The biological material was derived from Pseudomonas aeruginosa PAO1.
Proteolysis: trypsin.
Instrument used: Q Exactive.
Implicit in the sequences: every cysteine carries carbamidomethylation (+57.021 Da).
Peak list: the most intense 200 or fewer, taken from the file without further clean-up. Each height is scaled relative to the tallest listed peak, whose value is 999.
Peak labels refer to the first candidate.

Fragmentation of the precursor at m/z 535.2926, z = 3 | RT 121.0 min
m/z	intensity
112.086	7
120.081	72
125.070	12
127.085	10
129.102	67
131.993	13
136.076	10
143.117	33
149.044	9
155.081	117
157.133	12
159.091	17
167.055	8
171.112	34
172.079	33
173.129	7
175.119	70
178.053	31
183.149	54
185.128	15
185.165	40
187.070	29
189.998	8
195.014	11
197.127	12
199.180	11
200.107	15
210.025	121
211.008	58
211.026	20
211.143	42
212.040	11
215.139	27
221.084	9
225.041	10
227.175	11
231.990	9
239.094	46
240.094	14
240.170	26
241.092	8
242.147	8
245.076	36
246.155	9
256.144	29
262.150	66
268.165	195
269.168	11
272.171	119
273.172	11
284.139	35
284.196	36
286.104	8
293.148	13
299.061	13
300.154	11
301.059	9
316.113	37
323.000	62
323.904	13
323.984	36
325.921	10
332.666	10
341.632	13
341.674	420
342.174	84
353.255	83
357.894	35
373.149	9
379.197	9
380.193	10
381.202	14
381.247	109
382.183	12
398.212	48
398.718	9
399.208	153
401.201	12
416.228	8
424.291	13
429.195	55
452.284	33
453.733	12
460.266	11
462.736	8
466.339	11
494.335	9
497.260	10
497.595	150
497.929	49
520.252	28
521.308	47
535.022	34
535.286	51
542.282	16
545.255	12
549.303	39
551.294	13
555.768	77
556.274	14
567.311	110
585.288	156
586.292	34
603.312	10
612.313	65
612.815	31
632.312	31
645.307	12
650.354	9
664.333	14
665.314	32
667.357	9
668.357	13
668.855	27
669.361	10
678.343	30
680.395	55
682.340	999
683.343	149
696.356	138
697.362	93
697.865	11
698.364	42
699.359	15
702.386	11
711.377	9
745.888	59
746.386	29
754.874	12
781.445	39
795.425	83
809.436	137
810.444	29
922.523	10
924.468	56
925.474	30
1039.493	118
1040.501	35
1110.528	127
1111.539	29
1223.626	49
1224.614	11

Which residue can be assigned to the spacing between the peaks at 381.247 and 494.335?
The two peaks differ by 113.088; this matches leucine or isoleucine (L/I), residue mass 113.084.

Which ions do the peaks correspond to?
immonium R-NH3 112.086
int PG-CO 127.085
int GL-CO 143.117
int PG 155.081
int LA-CO 157.133
immonium W 159.091
int GL 171.112
y1 175.119
a2 183.149
int LA 185.128
int AD 187.070
int LL-CO 199.180
y3++ 200.107
b2 211.143
int LL 227.175
a3 240.170
int DE 245.076
y2 262.150
b3 268.165
b3 13C 269.168
y4-H2O++ 284.139
int GLL 284.196
y4++ 293.148
int LAD 300.154
int ADE 316.113
y5-H2O++ 332.666
y5++ 341.674
y5++ 13C 342.174
a4 353.255
y3-H2O 381.202
b4 381.247
y3-NH3 382.183
y6++ 398.212
y3 399.208
int LADE 429.195
int PGLLA 452.284
y7-H2O++ 453.733
y7++ 462.736
a5 466.339
b5 494.335
y13+++ 497.595
y13+++ 13C 497.929
y8++ 520.252
precursor+++ 535.286
y9++ 555.768
y9++ 13C 556.274
int PGLLAD 567.311
y4 585.288
y4 13C 586.292
y10-H2O++ 603.312
y10++ 612.313
y10++ 13C 612.815
y5-H2O 664.333
y5-NH3 665.314
y11++ 668.855
y11++ 13C 669.361
b7 680.395
y5 682.340
y5 13C 683.343
y13++ 745.888
y13++ 13C 746.386
a8 781.445
y6 795.425
b8 809.436
b8 13C 810.444
b9 922.523
y7 924.468
y7 13C 925.474
y8 1039.493
y8 13C 1040.501
y9 1110.528
y9 13C 1111.539
y10 1223.626

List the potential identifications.
LPGLLADELPWHSR (prob. 0.99)